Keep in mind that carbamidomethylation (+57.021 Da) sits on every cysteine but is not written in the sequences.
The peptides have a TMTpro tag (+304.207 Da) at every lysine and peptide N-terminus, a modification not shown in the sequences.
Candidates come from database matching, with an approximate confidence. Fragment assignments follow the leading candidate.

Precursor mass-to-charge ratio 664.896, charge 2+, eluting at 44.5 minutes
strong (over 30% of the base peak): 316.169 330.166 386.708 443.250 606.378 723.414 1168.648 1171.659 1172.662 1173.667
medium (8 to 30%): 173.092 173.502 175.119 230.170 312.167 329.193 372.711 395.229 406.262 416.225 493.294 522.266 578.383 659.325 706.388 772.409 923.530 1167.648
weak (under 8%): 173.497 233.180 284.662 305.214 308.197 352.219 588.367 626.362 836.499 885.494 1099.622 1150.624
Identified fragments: 175.119 = y1 +R, 329.193 = y3 +PG, 416.225 = y4 +S, 626.362 = y6 +PI, 723.414 = y7 +P, 836.499 = y8 +L, 923.530 = y9 +S, 406.262 = b1 +T, 493.294 = b2 +S, 606.378 = b3 +L, 312.167 = y3-NH3, 706.388 = y7-NH3, 588.367 = b3-H2O, 578.383 = a3, 308.197 = internal LPP, 395.229 = internal SLPP, 305.214 = cleaved tag
Possible peptides:
  TSLPPISPGR (0.99)
PTMs: only the fixed ones; Share of listed intensity explained: 31%; Bonds covered: 7 of 9; Source protein: Disks large homolog 2 (Dlg2, Q63622); Taxon: Rattus norvegicus; Stretches of unproven order: P5-I6, P8-G9

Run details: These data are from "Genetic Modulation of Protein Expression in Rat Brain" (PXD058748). Sample origin: Rattus norvegicus. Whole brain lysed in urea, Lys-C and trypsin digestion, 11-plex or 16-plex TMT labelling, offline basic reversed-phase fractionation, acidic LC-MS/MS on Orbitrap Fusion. Sample conditions: material: whole brain. enzyme=trypsin. Precursors were fragmented using HCD; instrument: Orbitrap Fusion.